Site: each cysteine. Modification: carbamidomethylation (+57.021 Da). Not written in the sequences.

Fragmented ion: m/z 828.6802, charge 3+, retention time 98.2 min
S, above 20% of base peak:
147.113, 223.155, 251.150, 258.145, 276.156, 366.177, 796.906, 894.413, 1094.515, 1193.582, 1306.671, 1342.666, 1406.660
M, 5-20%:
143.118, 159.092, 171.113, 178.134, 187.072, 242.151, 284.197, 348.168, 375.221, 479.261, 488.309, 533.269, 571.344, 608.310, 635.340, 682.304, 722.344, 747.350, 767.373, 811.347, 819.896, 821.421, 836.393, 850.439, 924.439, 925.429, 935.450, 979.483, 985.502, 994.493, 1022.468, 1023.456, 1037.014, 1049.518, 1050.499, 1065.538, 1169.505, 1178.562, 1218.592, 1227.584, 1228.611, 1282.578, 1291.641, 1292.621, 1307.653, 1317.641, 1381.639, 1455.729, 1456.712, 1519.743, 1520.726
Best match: YQYGGNQEGEMGFEPCYAEVR
Reliability: 0.60
Observed mass: 2483.019 Da
Fragment ions: 811.347 = b7, 894.413 = y7, 1023.456 = y8
Likely also present: LGIQTDDKGHILVDEFQNTNVK (3+, m/z 828.76): 147.113 = y1, 171.113 = b2, 284.197 = b3, 850.439 = y7, 979.483 = y8, 1065.538 = b10, 1094.515 = y9, 1193.582 = y10, 1306.671 = y11

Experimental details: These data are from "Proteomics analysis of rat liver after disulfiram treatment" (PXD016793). The biological material was derived from Rattus norvegicus. Experimental condition: strain: Sprague-Dawley; material: liver; treatment: none (standard diet alone); dose: 0 mg/kg body weight; medium: standard diet; time: 12 weeks. Protein digestion was performed with trypsin. Instrument used: Q Exactive. Fragmentation used: HCD.